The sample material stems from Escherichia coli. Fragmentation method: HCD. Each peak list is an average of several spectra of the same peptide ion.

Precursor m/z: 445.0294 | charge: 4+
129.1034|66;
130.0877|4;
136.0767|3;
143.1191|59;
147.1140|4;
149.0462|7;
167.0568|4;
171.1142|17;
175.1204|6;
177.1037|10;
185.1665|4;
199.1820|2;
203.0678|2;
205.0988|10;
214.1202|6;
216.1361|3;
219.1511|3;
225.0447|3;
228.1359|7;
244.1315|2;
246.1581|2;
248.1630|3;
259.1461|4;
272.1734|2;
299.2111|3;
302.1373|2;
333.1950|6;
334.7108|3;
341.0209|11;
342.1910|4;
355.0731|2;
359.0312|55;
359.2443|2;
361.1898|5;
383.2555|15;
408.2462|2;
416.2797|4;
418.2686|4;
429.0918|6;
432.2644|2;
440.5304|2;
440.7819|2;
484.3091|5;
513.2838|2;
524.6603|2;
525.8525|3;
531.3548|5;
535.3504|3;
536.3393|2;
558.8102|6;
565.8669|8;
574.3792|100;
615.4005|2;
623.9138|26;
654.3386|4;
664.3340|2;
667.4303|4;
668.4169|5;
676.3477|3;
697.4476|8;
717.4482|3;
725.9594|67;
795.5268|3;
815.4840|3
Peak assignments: 175.1204 = y1, 272.1734 = y2, 667.4303 = y6, 795.5268 = y7, 525.8525 = y9^2+, 574.3792 = y10^2+, 383.2555 = y10^3+, 623.9138 = y11^2+, 416.2797 = y11^3+, 697.4476 = y12^2+, 725.9594 = y13^2+, 484.3091 = y13^3+, 536.3393 = y15^3+, 171.1142 = b2, 228.1359 = b3, 565.8669 = y10-NH3^2+, 615.4005 = y11-NH3^2+, 717.4482 = y13-NH3^2+, 513.2838 = b6-H2O, 143.1191 = a2, 440.5304 = prec-H2O^4+, 177.1037 = GF-CO internal, 205.0988 = GF internal, 214.1202 = GVG internal, 299.2111 = GKL internal, 361.1898 = GVGF internal, 440.7819 = prec-H2O^4+ isotope
Top candidate: GLGVGFVPVRKPGKLPR, 99%
Mods: none
Calculated monoisotopic mass: 1776.0886 Da
Explained intensity: 61%
Bonds covered: 11 of 16
Protein match: Adenine phosphoribosyltransferase (apt, P69503)
Location: 77-93
Order not fixed by the main ion series: G1-L2, V9-R10, P12-L15